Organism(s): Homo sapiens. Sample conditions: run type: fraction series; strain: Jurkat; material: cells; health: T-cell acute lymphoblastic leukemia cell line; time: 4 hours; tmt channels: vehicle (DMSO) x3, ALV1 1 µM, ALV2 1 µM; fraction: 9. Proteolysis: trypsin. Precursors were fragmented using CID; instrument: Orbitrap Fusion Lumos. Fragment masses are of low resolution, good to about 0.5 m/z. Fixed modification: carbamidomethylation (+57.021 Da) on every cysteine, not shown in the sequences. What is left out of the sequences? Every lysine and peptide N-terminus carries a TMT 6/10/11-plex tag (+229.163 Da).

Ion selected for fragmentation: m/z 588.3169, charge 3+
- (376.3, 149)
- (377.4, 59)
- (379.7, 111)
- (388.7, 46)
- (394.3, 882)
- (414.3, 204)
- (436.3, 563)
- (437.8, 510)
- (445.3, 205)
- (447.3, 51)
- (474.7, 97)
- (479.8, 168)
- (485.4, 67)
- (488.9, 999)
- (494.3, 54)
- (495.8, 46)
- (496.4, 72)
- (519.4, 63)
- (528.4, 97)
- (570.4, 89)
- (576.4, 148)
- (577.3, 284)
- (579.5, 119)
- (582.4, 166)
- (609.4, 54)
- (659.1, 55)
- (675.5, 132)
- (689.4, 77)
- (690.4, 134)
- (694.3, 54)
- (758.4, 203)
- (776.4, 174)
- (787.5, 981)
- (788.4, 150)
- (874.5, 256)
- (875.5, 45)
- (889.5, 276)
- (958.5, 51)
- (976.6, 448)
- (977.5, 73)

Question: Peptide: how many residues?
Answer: 14 residues long.

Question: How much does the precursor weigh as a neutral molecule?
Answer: Evaluating 3 × (m/z − 1.00728) gives 1761.929 Da.

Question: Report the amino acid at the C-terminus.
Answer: R, that is, arginine.

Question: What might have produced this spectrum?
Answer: CADLSLSPIYPAAR (secure)

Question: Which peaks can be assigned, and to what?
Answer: 488.9 -> b7^2 | 787.5 -> y7 | 394.3 -> y7^2 | 437.8 -> y8^2 | 976.6 -> b7 | 577.3 -> y5 | 889.5 -> b6 | 874.5 -> y8 | 445.3 -> b6^2 | 414.3 -> y4 | 758.4 -> b5-18 | 776.4 -> b5 | 479.8 -> b7-18^2 | 582.4 -> prec-18^3 | 788.4 -> y7 13C | 576.4 -> b3 | 690.4 -> y6 | 675.5 -> b10^2 | 528.4 -> b8-18^2 | 689.4 -> b4 | 977.5 -> b7 13C | 485.4 -> y9-18^2 | 494.3 -> y9^2 | 958.5 -> b7-18 | 875.5 -> y8 13C

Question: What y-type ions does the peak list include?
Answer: y4, y5, y6, y7, y8 and y9.

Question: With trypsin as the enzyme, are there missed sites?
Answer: No missed cleavages.

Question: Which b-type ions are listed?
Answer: b3, b4, b5, b6, b7 and b10.

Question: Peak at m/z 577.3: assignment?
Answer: The ion observed at m/z 577.3 is y5. It represents the last 5 residues (YPAAR), charge 1+.